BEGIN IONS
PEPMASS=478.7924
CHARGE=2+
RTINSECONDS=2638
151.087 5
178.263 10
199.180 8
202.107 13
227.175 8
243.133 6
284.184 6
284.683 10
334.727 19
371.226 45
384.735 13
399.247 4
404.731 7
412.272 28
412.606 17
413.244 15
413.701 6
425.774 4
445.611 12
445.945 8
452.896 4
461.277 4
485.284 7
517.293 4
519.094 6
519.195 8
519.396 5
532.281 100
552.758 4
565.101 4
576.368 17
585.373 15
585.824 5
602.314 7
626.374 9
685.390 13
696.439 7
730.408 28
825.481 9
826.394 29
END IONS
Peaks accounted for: [(602.314, "y5"), (730.408, "y6"), (227.175, "b2"), (696.439, "b6"), (825.481, "b7"), (413.244, "b7^2"), (243.133, "y2-H2O"), (404.731, "b7-NH3^2"), (199.180, "a2")]
ID: LLKVNQEL, 80% or LLKQVNEL, 15%

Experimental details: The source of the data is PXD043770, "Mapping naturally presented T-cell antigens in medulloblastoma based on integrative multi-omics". Taxon: Homo sapiens. Sample conditions: material: brain tumor tissue; clinical group: medulloblastoma; extract: HLA class I immunoprecipitation (W6/32). No protease digestion was performed before the peptides were measured. Instrument and fragmentation method: Orbitrap Fusion Lumos, CID.